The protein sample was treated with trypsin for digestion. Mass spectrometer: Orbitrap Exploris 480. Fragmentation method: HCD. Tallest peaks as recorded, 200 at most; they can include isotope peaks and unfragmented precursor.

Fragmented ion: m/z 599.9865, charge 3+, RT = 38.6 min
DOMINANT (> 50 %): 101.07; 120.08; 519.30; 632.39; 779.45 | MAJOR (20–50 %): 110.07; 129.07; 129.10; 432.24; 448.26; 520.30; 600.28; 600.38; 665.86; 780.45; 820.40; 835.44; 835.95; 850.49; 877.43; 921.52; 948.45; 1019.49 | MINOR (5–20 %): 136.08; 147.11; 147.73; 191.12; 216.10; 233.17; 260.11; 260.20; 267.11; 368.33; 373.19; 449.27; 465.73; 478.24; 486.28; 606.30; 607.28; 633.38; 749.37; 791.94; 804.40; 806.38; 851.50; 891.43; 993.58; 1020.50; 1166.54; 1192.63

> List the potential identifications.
{"GASGPVHEAAAAFLAGMLK": "almost certain, 99%"}

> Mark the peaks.
a2	101.07
imm. H	110.07
imm. F	120.08
b2	129.07
y1-H2O	129.10
y1	147.11
b3	216.10
int(AGM)	260.11
y2	260.20
int(HE)	267.11
int(LAGM)	373.19
y4	448.26
y4 M+1	449.27
b11-H2O++	465.73
y5	519.30
y5 M+1	520.30
b7	606.30
y6	632.39
y7	779.45
b9	806.38
y17++	835.44
y17++ M+1	835.95
y8	850.49
b10	877.43
y9	921.52
b11	948.45
b12	1019.49
b12 M+1	1020.50
y12	1192.63